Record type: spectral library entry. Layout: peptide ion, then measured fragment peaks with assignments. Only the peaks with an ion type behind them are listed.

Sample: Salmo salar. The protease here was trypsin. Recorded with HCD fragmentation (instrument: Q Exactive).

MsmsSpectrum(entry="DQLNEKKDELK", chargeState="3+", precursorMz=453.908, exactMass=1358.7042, ms2=[
    (129.1020,999,"y1-18"),
    (130.0863,414,"y1-17"),
    (147.1123,346,"y1"),
    (216.0971,91,"a2"),
    (226.0818,185,"b2-18"),
    (227.0658,264,"b2-17"),
    (228.1336,103,"internal LN"),
    (244.0910,458,"b2"),
    (260.1968,408,"y2"),
    (339.1635,78,"b3-18"),
    (357.1752,59,"b3"),
    (371.2296,93,"y3-18"),
    (380.7298,74,"y6(2+)"),
    (436.2512,88,"y7-18(2+)"),
    (486.2456,77,"b8(2+)"),
    (493.7630,95,"y8-17(2+)"),
    (502.2715,244,"y8(2+)"),
    (504.2587,123,"y4"),
    (558.8186,314,"y9(2+)"),
    (614.3380,152,"y10-17(2+)"),
    (632.3546,106,"y5")
])
P(correct): 99%